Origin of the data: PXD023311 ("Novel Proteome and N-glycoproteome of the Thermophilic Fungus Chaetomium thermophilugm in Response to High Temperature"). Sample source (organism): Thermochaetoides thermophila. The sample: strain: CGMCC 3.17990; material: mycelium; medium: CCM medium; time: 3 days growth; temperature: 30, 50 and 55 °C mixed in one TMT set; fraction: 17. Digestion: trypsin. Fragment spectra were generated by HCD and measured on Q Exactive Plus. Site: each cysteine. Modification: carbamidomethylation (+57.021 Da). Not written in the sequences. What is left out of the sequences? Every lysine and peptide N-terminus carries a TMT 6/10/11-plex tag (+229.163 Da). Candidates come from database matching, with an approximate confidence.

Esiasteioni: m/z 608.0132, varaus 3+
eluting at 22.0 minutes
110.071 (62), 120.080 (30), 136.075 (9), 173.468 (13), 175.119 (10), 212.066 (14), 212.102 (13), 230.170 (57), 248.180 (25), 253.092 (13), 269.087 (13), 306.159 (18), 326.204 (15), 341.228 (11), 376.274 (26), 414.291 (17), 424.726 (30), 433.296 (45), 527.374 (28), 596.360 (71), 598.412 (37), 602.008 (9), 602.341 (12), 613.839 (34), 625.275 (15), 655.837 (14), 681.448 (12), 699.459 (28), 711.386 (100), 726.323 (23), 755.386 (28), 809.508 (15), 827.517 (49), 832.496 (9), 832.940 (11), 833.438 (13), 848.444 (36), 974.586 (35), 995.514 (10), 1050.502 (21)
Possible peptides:
1) AILATQFHDYGK, probability 0.99
Modified residues: only the fixed ones
Mass error: -0.7 ppm
Intensity explained: 74%
Source protein: Uncharacterized protein (CTHT_0057700, G0SCL9)
Taxon: Chaetomium thermophilum
Residues the ladder does not order: A1-I2
Fragment matches:
110.071 H immonium
120.080 F immonium
136.075 Y immonium
230.170 tag ion
253.092 internal HD
376.274 y1
414.291 b2
424.726 y5^2
433.296 y2
527.374 b3
596.360 y3
598.412 b4
602.008 p-H2O^3
602.341 p-NH3^3
613.839 b9^2
681.448 b5-H2O
699.459 b5
711.386 y4
809.508 b6-H2O
827.517 b6
848.444 y5
974.586 b7
995.514 y6